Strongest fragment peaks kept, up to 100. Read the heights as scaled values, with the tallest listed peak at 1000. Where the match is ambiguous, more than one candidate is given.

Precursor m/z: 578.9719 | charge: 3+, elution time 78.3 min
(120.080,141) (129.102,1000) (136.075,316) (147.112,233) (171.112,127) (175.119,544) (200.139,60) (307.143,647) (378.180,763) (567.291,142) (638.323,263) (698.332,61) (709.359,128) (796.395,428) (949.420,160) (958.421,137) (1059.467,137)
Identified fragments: 175.119 [y1 +R] | 567.291 [y5] | 638.323 [y6 +A] | 709.359 [y7 +A] | 796.395 [y8 +S] | 698.332 [b6] | 136.075 [immonium Y]
Assignment: KPEDVEKLSAAGYTAR
Estimated confidence: 0.90
Runners-up: none
PTMs: none
Molecular formula: C75H123N21O26
Calculated monoisotopic mass: 1733.8948 Da
Mass error: -0.5 ppm
Intensity explained: 36%
Bond coverage: 6 of 15
Protein match: Oxidoreductase, short-chain dehydrogenase/reductase family (PP_1274, Q88ND8)
Location: 34-49
Taxon: Pseudomonas putida
Observed mass: 1733.894 Da
Residues the ladder does not order: K1-E6, K7-L8, G12-A15

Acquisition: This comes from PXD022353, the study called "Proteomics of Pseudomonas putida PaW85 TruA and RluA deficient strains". Species: Pseudomonas putida KT2440. The proteins had been digested by trypsin. Run on LTQ Orbitrap XL.